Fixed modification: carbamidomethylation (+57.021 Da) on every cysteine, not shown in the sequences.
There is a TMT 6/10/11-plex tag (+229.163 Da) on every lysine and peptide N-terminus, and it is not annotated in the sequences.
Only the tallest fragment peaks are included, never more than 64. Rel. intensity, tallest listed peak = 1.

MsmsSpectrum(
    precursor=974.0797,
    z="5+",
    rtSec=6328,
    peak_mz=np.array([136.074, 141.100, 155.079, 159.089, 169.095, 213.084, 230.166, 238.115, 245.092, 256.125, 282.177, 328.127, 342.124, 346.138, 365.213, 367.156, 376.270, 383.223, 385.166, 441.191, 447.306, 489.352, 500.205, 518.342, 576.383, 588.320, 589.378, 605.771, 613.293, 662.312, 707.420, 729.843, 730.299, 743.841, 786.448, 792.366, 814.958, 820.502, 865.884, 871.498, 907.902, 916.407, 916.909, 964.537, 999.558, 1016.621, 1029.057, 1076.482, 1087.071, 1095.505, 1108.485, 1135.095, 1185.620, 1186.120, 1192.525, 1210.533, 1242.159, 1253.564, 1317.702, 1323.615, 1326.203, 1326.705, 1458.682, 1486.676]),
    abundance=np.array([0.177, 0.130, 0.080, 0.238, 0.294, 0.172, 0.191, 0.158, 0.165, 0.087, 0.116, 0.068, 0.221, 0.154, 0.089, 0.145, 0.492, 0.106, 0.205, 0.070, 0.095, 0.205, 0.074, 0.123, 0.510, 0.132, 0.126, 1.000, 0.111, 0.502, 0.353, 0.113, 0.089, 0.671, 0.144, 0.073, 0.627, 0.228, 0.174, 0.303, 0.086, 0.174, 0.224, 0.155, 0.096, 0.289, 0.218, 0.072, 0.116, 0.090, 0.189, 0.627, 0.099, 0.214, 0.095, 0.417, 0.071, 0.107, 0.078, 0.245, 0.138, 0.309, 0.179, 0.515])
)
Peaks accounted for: {"imm Y": 136.07, "int PA-CO": 141.10, "int PG": 155.08, "imm W": 159.09, "int PA": 169.10, "int PD": 213.08, "whole tag": 230.17, "int TPG-H2O": 238.12, "int PM[Oxidation]": 245.09, "int TPG": 256.13, "int PAL": 282.18, "int PM[Oxidation]T-H2O": 328.13, "int PDE": 342.12, "int PM[Oxidation]T": 346.14, "y(1)": 376.27, "int PALT": 383.22, "int PGTE": 385.17, "y(2)": 489.35, "int PM[Oxidation]TPG": 500.21, "y(3)": 576.38, "b(3)": 588.32, "b(8)(2+)": 605.77, "b(9)(2+)": 662.31, "y(4)": 707.42, "b(10)(2+)": 743.84, "y(12)(2+)": 786.45, "b(11)(2+)": 792.37, "y(13)(2+)": 814.96, "y(5)": 820.50, "b(12)(2+)": 865.88, "y(14)(2+)": 871.50, "b(13)-NH3(2+)": 907.90, "b(13)(2+)": 916.41, "b(13)(2+) M+1": 916.91, "y(15)(2+)": 964.54, "y(7)": 1016.62, "y(16)(2+)": 1029.06, "b(7)": 1095.51, "b(17)(2+)": 1108.49, "y(18)(2+)": 1135.10, "y(19)(2+)": 1185.62, "y(19)(2+) M+1": 1186.12, "b(8)-H2O": 1192.53, "b(8)": 1210.53, "y(20)(2+)": 1242.16, "b(9)": 1323.62, "y(22)(2+)": 1326.20, "y(22)(2+) M+1": 1326.71, "a(10)": 1458.68, "b(10)": 1486.68}
Assignment: RSDSYQEDIYPM[Oxidation]TPGTEPALTPDEWLGGINRDPVLMSLK
Match confidence: 99%
Modifications: oxidation on M12
Chemical formula: C209[13C]8H339N51[15N]2O69S2
Monoisotopic mass: 4865.4298 Da
Explained intensity: 90%
Bonds covered: 23 of 38
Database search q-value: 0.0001
Protein: Coronin-2B (Coro2b, Q8BH44)
Position in protein: 360-398
Protein's organism: Mus musculus

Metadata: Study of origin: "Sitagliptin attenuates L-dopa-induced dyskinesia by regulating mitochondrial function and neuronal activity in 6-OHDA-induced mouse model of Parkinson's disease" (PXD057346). Biological source: Mus musculus. Sample conditions: run type: fraction series; material: striatum; mixed conditions: vehicle + L-dopa and sitagliptin + L-dopa; fraction: fraction 01. The proteins were cleaved with trypsin. The instrument in this experiment was Orbitrap Exploris 240; ions were fragmented by HCD.